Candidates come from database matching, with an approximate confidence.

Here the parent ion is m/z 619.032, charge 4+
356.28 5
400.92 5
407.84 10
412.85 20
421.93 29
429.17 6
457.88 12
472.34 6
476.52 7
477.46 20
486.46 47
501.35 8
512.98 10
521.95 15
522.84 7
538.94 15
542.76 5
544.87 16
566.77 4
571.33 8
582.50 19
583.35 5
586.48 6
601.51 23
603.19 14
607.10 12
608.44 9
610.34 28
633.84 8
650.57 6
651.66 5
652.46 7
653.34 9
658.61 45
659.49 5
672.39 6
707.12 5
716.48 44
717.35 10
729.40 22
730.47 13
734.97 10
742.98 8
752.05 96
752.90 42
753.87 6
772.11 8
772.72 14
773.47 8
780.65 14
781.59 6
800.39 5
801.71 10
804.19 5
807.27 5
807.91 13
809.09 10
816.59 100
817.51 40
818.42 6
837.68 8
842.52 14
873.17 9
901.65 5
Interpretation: IRTAETGLEAEKMEGGM[Oxidation]EDMMK
Assignment confidence: weak, 50%
Other candidates: IRTAETGLEAEKMEGGMEDM[Oxidation]MK, very weak, 25%; IRTAETGLEAEKMEGGMEDMM[Oxidation]K, very weak, 25%
The fragments leave the site open.
Observed mass: 2472.099 Da
Annotation under the best match:
  421.93 b(8)²⁺
  457.88 y(8)²⁺
  486.46 b(9)²⁺
  521.95 b(10)²⁺
  544.87 y(14)³⁺
  571.33 b(5)
  582.50 y(15)³⁺
  586.48 b(11)²⁺
  601.51 y(16)³⁺
  653.34 y(5)
  672.39 b(6)
  716.48 y(12)²⁺
  729.40 b(7)
  730.47 b(7)+i
  752.05 y(13)²⁺
  780.65 b(14)²⁺
  800.39 y(6)
  816.59 y(14)²⁺
  837.68 b(16)²⁺
  842.52 b(8)
  873.17 y(15)²⁺

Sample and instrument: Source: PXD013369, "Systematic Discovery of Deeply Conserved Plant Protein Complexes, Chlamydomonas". Organism: Chlamydomonas reinhardtii. Recorded for this sample: run type: fraction series; strain: UTEX 2337 (cell wall-less); material: whole cells; extract: nuclear extract (CelLytic PN kit); method: size exclusion fractionation (BioSep-SEC-s4000), Orbitrap Fusion; fraction: 27. Digestion of the proteins employed trypsin. The fragment scans are low resolution (about ±0.5 m/z).